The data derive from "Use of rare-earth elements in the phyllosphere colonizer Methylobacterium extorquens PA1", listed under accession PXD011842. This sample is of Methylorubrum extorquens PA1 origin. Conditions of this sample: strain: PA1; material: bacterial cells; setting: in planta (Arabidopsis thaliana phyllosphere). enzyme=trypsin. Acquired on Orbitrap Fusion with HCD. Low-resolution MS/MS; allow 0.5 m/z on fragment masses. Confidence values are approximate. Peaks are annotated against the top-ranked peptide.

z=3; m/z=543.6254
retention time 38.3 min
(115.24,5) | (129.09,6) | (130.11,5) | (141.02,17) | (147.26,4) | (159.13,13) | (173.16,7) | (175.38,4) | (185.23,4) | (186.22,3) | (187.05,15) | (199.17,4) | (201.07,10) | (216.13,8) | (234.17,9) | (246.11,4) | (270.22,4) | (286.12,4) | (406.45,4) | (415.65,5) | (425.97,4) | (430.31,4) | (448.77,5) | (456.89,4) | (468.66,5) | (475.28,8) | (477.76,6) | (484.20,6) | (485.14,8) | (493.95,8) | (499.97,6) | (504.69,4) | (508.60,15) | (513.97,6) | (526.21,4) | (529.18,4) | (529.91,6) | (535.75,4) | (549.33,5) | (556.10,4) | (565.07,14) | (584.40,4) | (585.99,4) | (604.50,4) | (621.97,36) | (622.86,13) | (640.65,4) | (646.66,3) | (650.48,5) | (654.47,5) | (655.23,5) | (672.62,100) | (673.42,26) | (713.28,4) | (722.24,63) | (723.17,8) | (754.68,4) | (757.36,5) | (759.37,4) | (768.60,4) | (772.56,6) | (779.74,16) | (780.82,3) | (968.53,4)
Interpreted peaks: y1 147.26, y2 234.17, y5 475.28, y8 772.56, y9++ 430.31, y10++ 508.60, y11++ 565.07, y12++ 621.97, y13++ 672.62, y14++ 722.24, y15++ 779.74, b2 187.05, b3 286.12, b9++ 477.76, y2-H2O 216.13, b5-NH3 484.20, a2 159.13
Ranking:
1. ADVTNLRSPAEAGLSK 99%
Monoisotopic mass: 1627.8529 Da | Precursor mass error: +0.9 ppm | Measured neutral mass: 1627.854 Da | Residues the ladder does not order: A10-E11, A12-L14